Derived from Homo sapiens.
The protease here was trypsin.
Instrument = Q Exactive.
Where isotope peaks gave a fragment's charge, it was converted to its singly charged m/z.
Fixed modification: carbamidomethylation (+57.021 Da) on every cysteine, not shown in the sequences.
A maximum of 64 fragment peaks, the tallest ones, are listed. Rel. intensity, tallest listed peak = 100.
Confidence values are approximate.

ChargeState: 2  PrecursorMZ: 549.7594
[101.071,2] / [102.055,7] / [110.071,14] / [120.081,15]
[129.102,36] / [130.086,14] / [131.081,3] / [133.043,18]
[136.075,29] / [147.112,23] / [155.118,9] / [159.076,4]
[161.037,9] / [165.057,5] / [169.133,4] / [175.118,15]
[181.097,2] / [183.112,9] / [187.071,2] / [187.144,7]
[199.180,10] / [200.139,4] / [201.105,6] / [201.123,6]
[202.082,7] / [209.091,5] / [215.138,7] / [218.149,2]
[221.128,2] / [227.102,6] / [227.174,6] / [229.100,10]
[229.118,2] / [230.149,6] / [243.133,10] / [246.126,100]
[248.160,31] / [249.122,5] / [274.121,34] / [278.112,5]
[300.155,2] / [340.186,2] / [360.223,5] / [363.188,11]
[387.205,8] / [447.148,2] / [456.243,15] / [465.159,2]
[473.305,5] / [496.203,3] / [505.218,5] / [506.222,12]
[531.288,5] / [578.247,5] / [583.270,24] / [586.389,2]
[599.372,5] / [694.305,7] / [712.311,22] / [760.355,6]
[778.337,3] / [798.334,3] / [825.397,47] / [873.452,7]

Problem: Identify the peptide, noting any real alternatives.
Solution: CLLEGYDTK
Match confidence: 99%

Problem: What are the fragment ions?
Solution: [(246.13, "a2+"), (825.40, "y7+"), (129.10, "y1-H2O+"), (274.12, "b2+"), (248.16, "y2+"), (136.08, "Imm-Y"), (583.27, "y5+"), (147.11, "y1+"), (712.31, "y6+"), (133.04, "a1+"), (130.09, "y1-NH3+"), (363.19, "y3+"), (199.18, "internal LL-CO"), (243.13, "internal LE"), (387.21, "b3+"), (694.31, "y6-H2O+"), (215.14, "internal LE-CO"), (102.06, "Imm-E"), (230.15, "y2-H2O+"), (227.17, "internal LL"), (159.08, "internal EG-CO"), (300.16, "internal LEG"), (187.07, "internal EG"), (465.16, "internal EGYD")]

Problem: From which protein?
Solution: Early estrogen-induced gene 1 protein (EEIG1, Q5T9C2), residues 120 to 128 (not unique: other genes encoding it, 1).

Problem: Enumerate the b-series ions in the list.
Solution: b2 and b3.

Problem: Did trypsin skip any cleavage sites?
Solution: Count: 0.